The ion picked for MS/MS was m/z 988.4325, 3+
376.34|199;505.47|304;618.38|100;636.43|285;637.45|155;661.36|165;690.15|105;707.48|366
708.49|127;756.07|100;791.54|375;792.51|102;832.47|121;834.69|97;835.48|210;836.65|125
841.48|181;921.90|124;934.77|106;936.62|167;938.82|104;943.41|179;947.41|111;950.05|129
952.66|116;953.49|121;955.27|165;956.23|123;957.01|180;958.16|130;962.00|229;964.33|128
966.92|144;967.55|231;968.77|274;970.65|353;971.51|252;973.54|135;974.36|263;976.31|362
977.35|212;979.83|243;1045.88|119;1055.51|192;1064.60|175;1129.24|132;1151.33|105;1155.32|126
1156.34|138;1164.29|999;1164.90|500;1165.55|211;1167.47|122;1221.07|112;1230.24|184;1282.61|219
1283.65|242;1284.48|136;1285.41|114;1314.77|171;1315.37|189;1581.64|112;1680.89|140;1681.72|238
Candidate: [TMT6plex]-NADMSEDM[Oxidation]QQDAVDC[Carbamidomethyl]ATQAMEK[TMT6plex] at M+1 [55%]; else [TMT6plex]-N[Deamidated]ADMSEDM[Oxidation]QQDAVDC[Carbamidomethyl]ATQAMEK[TMT6plex] [10%]; else [TMT6plex]-NADMSEDM[Oxidation]Q[Deamidated]QDAVDC[Carbamidomethyl]ATQAMEK[TMT6plex] [10%]; else [TMT6plex]-NADMSEDM[Oxidation]QQ[Deamidated]DAVDC[Carbamidomethyl]ATQAMEK[TMT6plex] [10%]; else other [15%]
Ion assignments under the best match: 376.34 (y1) | 505.47 (y2) | 618.38 (y3-18) | 636.43 (y3) | 637.45 (y3 13C) | 661.36 (b4) | 707.48 (y4) | 708.49 (y4 13C) | 756.07 (b11^2) | 791.54 (b12^2) | 835.48 (y5) | 836.65 (y5 13C) | 936.62 (y6) | 1055.51 (b17-18^2) | 1064.60 (b17^2) | 1164.29 (b19^2) | 1282.61 (y9) | 1581.64 (b12) | 1680.89 (b13)

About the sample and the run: The analysed material came from Homo sapiens. Enzymatic digestion was performed using trypsin. Mass spectrometer Orbitrap Fusion Lumos, fragmentation CID. The fragment scans are low resolution (about ±0.5 m/z).